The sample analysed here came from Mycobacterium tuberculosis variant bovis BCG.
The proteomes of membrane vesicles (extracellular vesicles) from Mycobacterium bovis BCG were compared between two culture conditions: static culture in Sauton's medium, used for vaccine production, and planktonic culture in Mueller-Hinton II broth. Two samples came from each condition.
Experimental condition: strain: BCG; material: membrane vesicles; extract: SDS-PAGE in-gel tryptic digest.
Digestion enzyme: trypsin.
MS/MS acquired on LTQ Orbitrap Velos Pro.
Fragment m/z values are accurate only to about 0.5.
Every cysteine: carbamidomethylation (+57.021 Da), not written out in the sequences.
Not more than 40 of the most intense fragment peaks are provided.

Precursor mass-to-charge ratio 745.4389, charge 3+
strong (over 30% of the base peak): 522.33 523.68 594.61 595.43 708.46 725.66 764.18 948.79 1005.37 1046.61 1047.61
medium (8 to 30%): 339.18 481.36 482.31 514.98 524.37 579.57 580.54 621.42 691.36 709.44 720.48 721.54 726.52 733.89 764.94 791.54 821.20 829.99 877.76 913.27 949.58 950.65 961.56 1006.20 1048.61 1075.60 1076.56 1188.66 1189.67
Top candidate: PQIAALNPGVNLPGTAVVPLHR
Reliability: highly likely
Alternative assignments: none close
Mods: none; Chemical formula: C101H168N30O27; Calculated mass: 2233.2695 Da; Mass error: +11.3 ppm; Explained intensity: 65%; Backbone bonds with an ion: 14 of 21; Peptide ends: one end was not made by the enzyme
Annotated peaks:
339.18 → b3
481.36 → b5
522.33 → y4
621.42 → y5
691.36 → b7-NH3
708.46 → b7
709.44 → b7 iso1
720.48 → y6
721.54 → y6 iso1
764.18 → y15 2+
791.54 → y7
821.20 → y16 2+
877.76 → y17 2+
913.27 → y18 2+
948.79 → y19 2+
949.58 → y9
950.65 → y9 iso1
961.56 → b10
1005.37 → y20 2+
1046.61 → y10
1047.61 → y10 iso1
1075.60 → b11
1076.56 → b11 iso1
1188.66 → b12
1189.67 → b12 iso1